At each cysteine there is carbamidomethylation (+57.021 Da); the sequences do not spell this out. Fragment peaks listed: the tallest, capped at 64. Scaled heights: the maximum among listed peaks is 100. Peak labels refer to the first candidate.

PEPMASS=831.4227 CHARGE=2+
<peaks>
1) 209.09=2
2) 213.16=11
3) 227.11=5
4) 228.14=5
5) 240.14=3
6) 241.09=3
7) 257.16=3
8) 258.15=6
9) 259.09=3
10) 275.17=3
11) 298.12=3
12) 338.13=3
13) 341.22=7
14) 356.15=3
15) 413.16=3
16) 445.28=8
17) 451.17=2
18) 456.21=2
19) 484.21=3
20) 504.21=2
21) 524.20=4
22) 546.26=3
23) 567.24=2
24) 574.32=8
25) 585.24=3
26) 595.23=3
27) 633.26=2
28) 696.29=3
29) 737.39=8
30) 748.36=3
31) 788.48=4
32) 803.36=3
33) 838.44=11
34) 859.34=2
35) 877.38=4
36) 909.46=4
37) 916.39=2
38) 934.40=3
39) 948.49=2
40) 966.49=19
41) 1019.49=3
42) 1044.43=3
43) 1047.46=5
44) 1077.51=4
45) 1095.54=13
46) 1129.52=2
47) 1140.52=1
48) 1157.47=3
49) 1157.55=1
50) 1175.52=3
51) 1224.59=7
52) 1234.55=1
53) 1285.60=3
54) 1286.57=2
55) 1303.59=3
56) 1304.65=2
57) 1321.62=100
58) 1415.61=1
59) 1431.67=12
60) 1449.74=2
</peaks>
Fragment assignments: y12 at 1321.62, y9 at 966.49, y10 at 1095.54, y13-H2O at 1431.67, b2 at 213.16, y7 at 838.44, y6 at 737.39, y5 at 574.32, y4 at 445.28, y11 at 1224.59, b3 at 341.22, y2-NH3 at 258.15, int(VQ) at 228.14, y8 at 909.46, y10-H2O at 1077.51, y2-H2O at 257.16, y2 at 275.17, int(QPEE) at 484.21, int(EE) at 259.09, y9-H2O at 948.49
Best match: IVQPEEGATYEGIQK (almost certain, 99%)
PTMs: none
Formula: C73H116N18O26
Precursor mass error: +0.0 ppm
Bonds covered: 11 of 14
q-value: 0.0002
Stretches of unproven order: I1-V2, G12-I13, Q14-K15

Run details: The biological material was derived from Oncorhynchus mykiss. Conditions of this sample: material: posterior intestinal mucosa; treatment: Yersinia ruckeri biotype 2 (A7959-11) bath exposure; time: 3 days post exposure; extract: FASP tryptic digest. The peptides result from digestion with trypsin. The instrument was TripleTOF 5600.